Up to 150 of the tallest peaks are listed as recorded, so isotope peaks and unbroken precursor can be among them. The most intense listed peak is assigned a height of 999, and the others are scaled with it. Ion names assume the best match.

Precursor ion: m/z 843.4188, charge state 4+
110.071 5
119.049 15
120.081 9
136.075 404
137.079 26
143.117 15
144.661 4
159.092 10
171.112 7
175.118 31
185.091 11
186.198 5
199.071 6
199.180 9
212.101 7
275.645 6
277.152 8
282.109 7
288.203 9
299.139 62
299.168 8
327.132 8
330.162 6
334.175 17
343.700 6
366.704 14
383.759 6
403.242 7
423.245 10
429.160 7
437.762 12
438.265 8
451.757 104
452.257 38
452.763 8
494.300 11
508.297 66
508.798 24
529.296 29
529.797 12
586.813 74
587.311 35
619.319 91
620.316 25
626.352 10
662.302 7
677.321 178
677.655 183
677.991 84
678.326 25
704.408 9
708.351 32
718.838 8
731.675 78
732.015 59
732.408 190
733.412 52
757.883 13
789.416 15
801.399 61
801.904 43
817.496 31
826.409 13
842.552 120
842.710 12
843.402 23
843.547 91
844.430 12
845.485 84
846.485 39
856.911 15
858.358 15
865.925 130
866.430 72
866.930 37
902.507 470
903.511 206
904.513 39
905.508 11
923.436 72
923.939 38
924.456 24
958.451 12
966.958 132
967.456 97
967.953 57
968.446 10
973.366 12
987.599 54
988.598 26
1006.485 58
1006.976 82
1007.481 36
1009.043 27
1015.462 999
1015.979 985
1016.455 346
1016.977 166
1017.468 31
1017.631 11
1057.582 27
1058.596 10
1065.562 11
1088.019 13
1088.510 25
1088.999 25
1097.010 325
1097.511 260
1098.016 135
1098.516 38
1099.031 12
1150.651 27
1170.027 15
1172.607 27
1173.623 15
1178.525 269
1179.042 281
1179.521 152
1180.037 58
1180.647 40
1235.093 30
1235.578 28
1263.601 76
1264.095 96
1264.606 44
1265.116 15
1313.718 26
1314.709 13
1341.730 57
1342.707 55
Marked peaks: 120.081 [Imm-F], 136.075 [Imm-Y], 137.079 [Imm-Y M+1], 143.117 [int. IG-28], 159.092 [Imm-W], 171.112 [int. IG], 175.118 [y1], 185.091 [int. PS], 277.152 [int. IY], 299.139 [int. YY-28], 327.132 [int. YY], 334.175 [int. FVS], 366.704 [b6^2+], 403.242 [b3], 423.245 [b7^2+], 429.160 [int. PSDE], 451.757 [b8^2+], 452.257 [b8^2+ M+1], 452.763 [b8^2+ M+2], 508.297 [b9^2+], 508.798 [b9^2+ M+1], 529.296 [y8^2+], 529.797 [y8^2+ M+1], 586.813 [y9^2+], 587.311 [y9^2+ M+1], 619.319 [b5], 677.321 [y17^3+], 677.655 [y17^3+ M+1], 677.991 [y17^3+ M+2], 678.326 [y17^3+ M+3], 704.408 [a6], 708.351 [y11^2+], 731.675 [y18^3+], 732.015 [y18^3+ M+1], 732.408 [b6], 733.412 [b6 M+1], 757.883 [y12^2+], 801.399 [y13^2+], 801.904 [y13^2+ M+1], 817.496 [a7], 845.485 [b7], 846.485 [b7 M+1], 856.911 [y14-18^2+], 865.925 [y14^2+], 866.430 [y14^2+ M+1], 866.930 [y14^2+ M+2], 902.507 [b8], 903.511 [b8 M+1], 904.513 [b8 M+2], 923.436 [y15^2+], 923.939 [y15^2+ M+1], 958.451 [y16-17^2+], 966.958 [y16^2+], 967.456 [y16^2+ M+1], 967.953 [y16^2+ M+2], 968.446 [y16^2+ M+3], 1006.485 [y17-18^2+], 1006.976 [y17-17^2+], 1007.481 [y17-17^2+ M+1], 1057.582 [y8], 1088.019 [y18-18^2+], 1088.510 [y18-17^2+], 1097.010 [y18^2+], 1097.511 [y18^2+ M+1], 1098.016 [y18^2+ M+2], 1098.516 [y18^2+ M+3], 1170.027 [y19-17^2+], 1172.607 [y9], 1235.093 [y20^2+], 1235.578 [b21^2+], 1263.601 [y21^2+], 1264.095 [y21^2+ M+1], 1264.606 [y21^2+ M+2], 1265.116 [y21^2+ M+3], 1313.718 [a11], 1341.730 [b11]
Candidate: RFVSEIIGIYYPSDESVQDDRELQAWVR (confidence 0.99)
Modified residues: none
Molecular formula: C151H228N40O48
Theoretical neutral mass: 3369.6630 Da
Error: -5.0 ppm
Matched intensity: 55%
Bonds covered: 18 of 27
Source protein: Polyunsaturated fatty acid lipoxygenase ALOX15B (ALOX15B, O15296)
Residues: 486-513
Organism: Homo sapiens

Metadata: In terms of species, the sample is from Homo sapiens. Fragment ions were generated by HCD.